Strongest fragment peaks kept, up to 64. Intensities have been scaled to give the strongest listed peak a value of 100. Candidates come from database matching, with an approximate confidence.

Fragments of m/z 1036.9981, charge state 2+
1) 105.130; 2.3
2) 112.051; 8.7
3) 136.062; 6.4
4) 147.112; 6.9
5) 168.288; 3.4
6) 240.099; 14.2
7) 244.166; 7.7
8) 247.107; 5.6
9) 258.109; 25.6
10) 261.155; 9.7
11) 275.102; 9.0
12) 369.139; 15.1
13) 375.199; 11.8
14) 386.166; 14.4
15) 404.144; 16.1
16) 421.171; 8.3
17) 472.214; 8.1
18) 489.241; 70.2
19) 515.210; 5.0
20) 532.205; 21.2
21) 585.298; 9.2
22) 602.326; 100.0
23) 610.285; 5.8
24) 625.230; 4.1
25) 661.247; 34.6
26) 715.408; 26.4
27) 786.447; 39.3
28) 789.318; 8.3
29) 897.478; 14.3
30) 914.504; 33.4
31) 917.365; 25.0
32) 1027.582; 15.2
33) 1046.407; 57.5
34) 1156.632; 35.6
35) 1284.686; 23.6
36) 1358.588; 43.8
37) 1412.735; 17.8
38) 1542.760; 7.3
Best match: [Gln->pyro-Glu]-QYEQEQQELQAIINNNK
P(correct): 0.99
Monoisotopic mass: 2071.9811 Da; Cleavages seen: 15 of 16
What each peak is:
y1 +K 147.112
y2 +N 261.155
y3 +N 375.199
y4 +N 489.241
y5 +I 602.326
y6 +I 715.408
y7 +A 786.447
y8 +Q 914.504
y9 +L 1027.582
y10 +E 1156.632
y11 +Q 1284.686
y12 +Q 1412.735
b2 +[Gln->pyro-Glu]-QY 275.102
b3 +E 404.144
b4 +Q 532.205
b5 +E 661.247
b7 +QQ 917.365
b8 +E 1046.407
b11 +LQA 1358.588
y4-NH3 472.214
y5-NH3 585.298
y8-NH3 897.478
a2 247.107
EQ-H2O internal 240.099
EQ internal 258.109
QEQ internal 386.166
YEQ internal 421.171
EQEQ internal 515.210

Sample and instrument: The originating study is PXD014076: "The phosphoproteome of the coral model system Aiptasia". The sample analysed here came from Exaiptasia diaphana. The sample: material: whole anemones; extract: TiO2 phosphopeptide enrichment after high pH fractionation. Peptides were produced with trypsin as the protease. Fragment peaks have been charge-reduced to 1+ wherever their charge could be determined.